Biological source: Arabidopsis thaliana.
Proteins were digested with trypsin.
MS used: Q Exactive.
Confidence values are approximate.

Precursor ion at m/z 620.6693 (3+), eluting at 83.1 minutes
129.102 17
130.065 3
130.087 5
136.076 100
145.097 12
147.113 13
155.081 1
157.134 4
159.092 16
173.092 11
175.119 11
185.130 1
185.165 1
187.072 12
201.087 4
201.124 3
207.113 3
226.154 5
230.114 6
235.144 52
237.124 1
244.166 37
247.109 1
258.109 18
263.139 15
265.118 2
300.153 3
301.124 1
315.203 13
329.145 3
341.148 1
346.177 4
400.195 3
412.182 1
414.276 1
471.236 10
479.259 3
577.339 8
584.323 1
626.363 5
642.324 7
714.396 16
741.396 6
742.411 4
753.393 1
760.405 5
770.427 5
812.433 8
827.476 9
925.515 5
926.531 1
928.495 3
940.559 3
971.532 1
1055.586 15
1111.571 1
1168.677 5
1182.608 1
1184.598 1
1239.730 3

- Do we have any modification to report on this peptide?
  Negative.

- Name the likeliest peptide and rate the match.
  #1 VYTAGEAIDLLHYVAPK | very high

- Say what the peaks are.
  129.102 → y1-H2O
130.087 → y1-NH3
136.076 → Imm-Y
145.097 → int(TA-CO)
147.113 → y1
155.081 → int(TA-H2O)
157.134 → int(AI-CO)
173.092 → int(TA)
185.130 → int(AI)
187.072 → int(GE)
201.087 → int(EA)
226.154 → y2-H2O
230.114 → int(TAG)
235.144 → a2
237.124 → int(YT-CO)
244.166 → y2
247.109 → int(YT-H2O)
258.109 → int(AGE)
263.139 → b2
265.118 → int(YT)
300.153 → int(AID)
315.203 → y3
329.145 → int(AGEA)
346.177 → b3-H2O
414.276 → y4
471.236 → int(HYVA)
479.259 → int(DLLH)
577.339 → y5
642.324 → b12^2+
714.396 → y6
827.476 → y7
940.559 → y8
1055.586 → y9
1168.677 → y10
1239.730 → y11